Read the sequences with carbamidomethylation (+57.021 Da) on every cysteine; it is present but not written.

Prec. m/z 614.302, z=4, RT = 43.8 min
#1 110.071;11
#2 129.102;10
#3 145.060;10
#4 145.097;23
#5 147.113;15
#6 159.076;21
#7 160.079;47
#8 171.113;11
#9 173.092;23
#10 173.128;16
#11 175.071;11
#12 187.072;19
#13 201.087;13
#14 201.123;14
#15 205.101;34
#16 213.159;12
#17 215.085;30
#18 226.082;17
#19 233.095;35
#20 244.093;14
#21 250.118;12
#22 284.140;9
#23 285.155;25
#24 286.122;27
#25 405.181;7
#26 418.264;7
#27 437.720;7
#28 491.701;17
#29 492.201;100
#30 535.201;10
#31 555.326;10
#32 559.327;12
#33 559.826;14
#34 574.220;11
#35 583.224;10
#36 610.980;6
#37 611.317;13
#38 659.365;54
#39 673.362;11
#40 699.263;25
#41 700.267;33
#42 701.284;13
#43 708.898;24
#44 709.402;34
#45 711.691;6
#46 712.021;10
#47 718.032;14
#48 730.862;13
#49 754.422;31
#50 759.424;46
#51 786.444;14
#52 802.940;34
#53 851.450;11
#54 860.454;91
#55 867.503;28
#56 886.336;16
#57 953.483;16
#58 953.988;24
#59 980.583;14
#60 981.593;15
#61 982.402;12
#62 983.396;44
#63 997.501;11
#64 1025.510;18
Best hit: MTATGSGEN[Deamidated]STVAEHLIAQHSAIK
Confidence: secure, 99%
Modifications: deamidation on N9
Calculated mass: 2453.1857 Da
Backbone bonds with an ion: 15 of 23
Measured neutral mass: 2453.179 Da
Stretches of unproven order: M1-T2, A3-T4, G5-S6, G7-E8, A13-E14, A18-Q19, S21-I23
Labelled peaks:
#1 110.071;11 <Imm-H>
#2 129.102;10 <y1-H2O>
#3 145.060;10 <int(GS)>
#4 145.097;23 <int(TA-CO)>
#5 147.113;15 <y1>
#6 159.076;21 <int(TG)>
#7 160.079;47 <unknown>
#8 171.113;11 <int(VA)>
#9 173.092;23 <int(TA)>
#10 173.128;16 <unknown>
#11 175.071;11 <unknown>
#12 187.072;19 <int(GE)>
#13 201.087;13 <int(AE)>
#14 201.123;14 <y4-NH3^2>
#15 205.101;34 <a2>
#16 213.159;12 <unknown>
#17 215.085;30 <b2-H2O>
#18 226.082;17 <unknown>
#19 233.095;35 <b2>
#20 244.093;14 <unknown>
#21 250.118;12 <unknown>
#22 284.140;9 <unknown>
#23 285.155;25 <unknown>
#24 286.122;27 <b3-H2O>
#25 405.181;7 <b4>
#26 418.264;7 <y4>
#27 437.720;7 <unknown>
#28 491.701;17 <unknown>
#29 492.201;100 <unknown>
#30 535.201;10 <unknown>
#31 555.326;10 <y5>
#32 559.327;12 <y10^2>
#33 559.826;14 <y10^2 isotope>
#34 574.220;11 <unknown>
#35 583.224;10 <unknown>
#36 610.980;6 <unknown>
#37 611.317;13 <unknown>
#38 659.365;54 <y12^2>
#39 673.362;11 <unknown>
#40 699.263;25 <unknown>
#41 700.267;33 <unknown>
#42 701.284;13 <unknown>
#43 708.898;24 <y13^2>
#44 709.402;34 <y13^2 isotope>
#45 711.691;6 <unknown>
#46 712.021;10 <unknown>
#47 718.032;14 <unknown>
#48 730.862;13 <unknown>
#49 754.422;31 <y7>
#50 759.424;46 <y14^2>
#51 786.444;14 <unknown>
#52 802.940;34 <y15^2>
#53 851.450;11 <y16-H2O^2>
#54 860.454;91 <y16^2>
#55 867.503;28 <y8>
#56 886.336;16 <unknown>
#57 953.483;16 <y18^2>
#58 953.988;24 <y18^2 isotope>
#59 980.583;14 <y9>
#60 981.593;15 <y9 isotope>
#61 982.402;12 <unknown>
#62 983.396;44 <unknown>
#63 997.501;11 <unknown>
#64 1025.510;18 <y20^2>

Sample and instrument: The sample material stems from Homo sapiens. Digestion enzyme: trypsin. For these spectra the fragmentation method was HCD.